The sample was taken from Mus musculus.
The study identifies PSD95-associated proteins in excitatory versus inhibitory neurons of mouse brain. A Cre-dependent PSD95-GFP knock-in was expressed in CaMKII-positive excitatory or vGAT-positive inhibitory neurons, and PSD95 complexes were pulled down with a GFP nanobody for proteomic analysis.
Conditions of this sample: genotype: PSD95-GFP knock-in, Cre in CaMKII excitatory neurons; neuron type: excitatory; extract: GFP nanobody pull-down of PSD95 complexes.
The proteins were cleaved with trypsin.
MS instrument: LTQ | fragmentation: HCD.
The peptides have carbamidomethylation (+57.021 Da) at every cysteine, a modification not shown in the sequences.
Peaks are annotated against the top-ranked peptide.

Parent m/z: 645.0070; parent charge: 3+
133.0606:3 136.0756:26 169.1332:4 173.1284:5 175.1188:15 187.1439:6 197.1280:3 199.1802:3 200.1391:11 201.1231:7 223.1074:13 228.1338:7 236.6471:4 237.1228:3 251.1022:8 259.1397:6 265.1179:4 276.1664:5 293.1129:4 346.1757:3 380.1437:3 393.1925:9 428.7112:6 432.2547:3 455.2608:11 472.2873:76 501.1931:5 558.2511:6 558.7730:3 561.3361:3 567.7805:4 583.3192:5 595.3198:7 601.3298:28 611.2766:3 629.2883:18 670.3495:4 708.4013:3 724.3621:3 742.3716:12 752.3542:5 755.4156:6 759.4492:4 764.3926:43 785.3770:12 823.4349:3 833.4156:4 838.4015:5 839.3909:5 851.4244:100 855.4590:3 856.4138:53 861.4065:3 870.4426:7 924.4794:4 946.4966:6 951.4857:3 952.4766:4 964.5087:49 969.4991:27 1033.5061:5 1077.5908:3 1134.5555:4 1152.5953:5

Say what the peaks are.
immonium Y 136.0756; PV-CO internal 169.1332; LS-CO internal 173.1284; y1 175.1188; PV internal 197.1280; a2 200.1391; LS internal 201.1231; SY-CO internal 223.1074; b2 228.1338; y4^2 236.6471; SY internal 251.1022; y2-NH3 259.1397; YE-CO internal 265.1179; y2 276.1664; YE internal 293.1129; SYE internal 380.1437; b7^2 393.1925; b8^2 428.7112; y4-NH3 455.2608; y4 472.2873; y5-H2O 583.3192; y5 601.3298; b6 670.3495; y6 764.3926; b7 785.3770; y7-H2O 833.4156; b8-H2O 838.4015; b8-NH3 839.3909; y7 851.4244; b8 856.4138; y8-H2O 946.4966; b9-H2O 951.4857; b9-NH3 952.4766; y8 964.5087; b9 969.4991; y9 1077.5908; b11-NH3 1152.5953

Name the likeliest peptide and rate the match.
NLKGQEDAILSYEPVTR
Certainty: near certain, 99%

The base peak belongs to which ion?
The signal at m/z 851.4244 is annotated y7: the last 7 residues (SYEPVTR), charge 1+.

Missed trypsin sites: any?
Yes; the enzyme missed 1, after K3.

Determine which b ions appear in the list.
b2, b6, b7, b8 and b9.